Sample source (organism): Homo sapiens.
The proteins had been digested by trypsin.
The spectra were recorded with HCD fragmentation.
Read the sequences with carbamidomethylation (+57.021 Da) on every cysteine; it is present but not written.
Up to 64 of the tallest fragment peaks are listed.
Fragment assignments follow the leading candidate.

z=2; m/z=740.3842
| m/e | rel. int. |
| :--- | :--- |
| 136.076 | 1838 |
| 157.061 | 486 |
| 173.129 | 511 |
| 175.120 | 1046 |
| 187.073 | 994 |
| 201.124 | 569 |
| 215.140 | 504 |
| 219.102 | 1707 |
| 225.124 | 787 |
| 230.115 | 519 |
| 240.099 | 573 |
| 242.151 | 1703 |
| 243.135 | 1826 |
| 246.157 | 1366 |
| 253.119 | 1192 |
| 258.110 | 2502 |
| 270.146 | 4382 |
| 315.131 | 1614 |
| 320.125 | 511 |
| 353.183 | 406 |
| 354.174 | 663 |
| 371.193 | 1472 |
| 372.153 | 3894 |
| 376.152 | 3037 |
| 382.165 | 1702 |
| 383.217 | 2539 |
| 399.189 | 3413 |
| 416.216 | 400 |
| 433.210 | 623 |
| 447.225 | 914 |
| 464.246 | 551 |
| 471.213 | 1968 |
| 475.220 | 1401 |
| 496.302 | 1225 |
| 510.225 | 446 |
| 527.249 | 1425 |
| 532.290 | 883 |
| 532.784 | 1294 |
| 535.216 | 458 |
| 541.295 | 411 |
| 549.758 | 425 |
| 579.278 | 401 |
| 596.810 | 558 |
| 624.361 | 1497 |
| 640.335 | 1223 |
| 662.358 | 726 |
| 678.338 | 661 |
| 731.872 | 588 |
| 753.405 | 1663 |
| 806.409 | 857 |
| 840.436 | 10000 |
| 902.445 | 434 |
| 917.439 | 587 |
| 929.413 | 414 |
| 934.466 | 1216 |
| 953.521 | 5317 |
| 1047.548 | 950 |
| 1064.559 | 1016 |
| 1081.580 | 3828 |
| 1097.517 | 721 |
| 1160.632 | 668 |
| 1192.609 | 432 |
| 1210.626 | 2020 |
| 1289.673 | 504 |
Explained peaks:
175.120  y(1) +R
246.157  y(2) +A
383.217  y(3) +H
496.302  y(4) +I
624.361  y(5) +Q
753.405  y(6) +E
840.436  y(7) +S
953.521  y(8) +I
1081.580  y(9) +Q
541.295  y(9)^2
1210.626  y(10) +E
662.358  y(11)^2 +L
157.061  b(1) +[+42.0106]-N
270.146  b(2) +L
399.189  b(3) +E
527.249  b(4) +Q
640.335  b(5) +I
1064.559  y(9)-NH3
532.290  y(9)-H2O^2
532.784  y(9)-NH3^2
1192.609  y(10)-H2O
596.810  y(10)-H2O^2
253.119  b(2)-NH3
382.165  b(3)-NH3
510.225  b(4)-NH3
242.151  a(2)
371.193  a(3)
731.872  prec-NH3^2
173.129  internal IS-CO
201.124  internal IS
215.140  internal LE-CO
225.124  internal LE-H2O
230.115  internal EQ-CO
240.099  internal EQ-H2O
243.135  internal LE
258.110  internal EQ
Peptide: [+42.0106]-NLEQISEQIHAR
Certainty: confident, 99%
Precursor mass error: +4.1 ppm | Source protein: SH3 domain-binding protein 5-like (SH3BP5L, Q7L8J4) | Residues: 263-274 | Taxon: Homo sapiens | Precursor neutral mass: 1478.754 Da